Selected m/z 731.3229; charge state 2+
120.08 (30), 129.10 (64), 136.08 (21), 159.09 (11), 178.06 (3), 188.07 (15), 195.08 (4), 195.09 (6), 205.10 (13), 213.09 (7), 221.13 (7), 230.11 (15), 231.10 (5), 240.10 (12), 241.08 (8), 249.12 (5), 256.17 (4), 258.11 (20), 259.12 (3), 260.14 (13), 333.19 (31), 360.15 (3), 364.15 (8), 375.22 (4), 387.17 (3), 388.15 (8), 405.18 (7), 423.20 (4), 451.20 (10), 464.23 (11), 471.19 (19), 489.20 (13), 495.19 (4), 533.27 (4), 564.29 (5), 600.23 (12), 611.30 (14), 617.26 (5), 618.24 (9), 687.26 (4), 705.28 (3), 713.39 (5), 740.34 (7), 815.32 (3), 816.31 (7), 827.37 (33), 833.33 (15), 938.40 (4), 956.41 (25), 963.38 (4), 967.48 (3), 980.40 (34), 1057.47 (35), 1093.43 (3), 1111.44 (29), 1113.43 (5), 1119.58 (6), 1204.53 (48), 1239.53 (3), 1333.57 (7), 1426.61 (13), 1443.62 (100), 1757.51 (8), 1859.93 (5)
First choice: QEFTESEFMKW - 99%
Mods: none; Theoretical neutral mass: 1460.6282 Da; Mass error: +2.1 ppm; Protein match: RNA polymerase-associated protein RTF1 homolog (RTF1, Q92541); Location: 445-455; Precursor neutral mass: 1460.631 Da; Residues the ladder does not order: none
Fragment ions: 120.08 Imm-F, 159.09 Imm-W, 205.10 y1, 213.09 TE-H2O internal, 221.13 FT-CO internal, 230.11 a2, 231.10 TE internal, 240.10 b2-H2O, 241.08 b2-NH3, 249.12 FT internal, 258.11 b2, 260.14 MK internal, 333.19 y2, 364.15 SEF internal, 387.17 b3-H2O, 388.15 b3-NH3, 405.18 b3, 464.23 y3, 489.20 b4-NH3, 495.19 SEFM internal, 611.30 y4, 617.26 b5-H2O, 618.24 b5-NH3, 740.34 y5, 827.37 y6, 833.33 b7-H2O, 938.40 y7-H2O, 956.41 y7, 980.40 b8-H2O, 1057.47 y8, 1111.44 b9-H2O, 1204.53 y9, 1239.53 b10-H2O, 1333.57 y10

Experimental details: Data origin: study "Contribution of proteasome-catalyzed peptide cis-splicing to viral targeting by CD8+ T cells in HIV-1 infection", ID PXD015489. Species sampled: Homo sapiens. The study asks whether proteasome-catalyzed peptide cis-splicing generates HLA class I-bound HIV-1 epitopes on infected cells. HLA-I peptides were immunoprecipitated from HIV-1-infected and uninfected human cell lines (C8166 T cells and CD4.221 single HLA allele transfectants) and sequenced de novo by LC-MS/MS to find spliced viral peptides. The sample: strain: C8166; material: T cell line cells; treatment: uninfected; extract: HLA class I-bound peptides (W6/32 immunoprecipitation). Prep note: protease digestion skipped. Acquisition instrument: Orbitrap Fusion Lumos.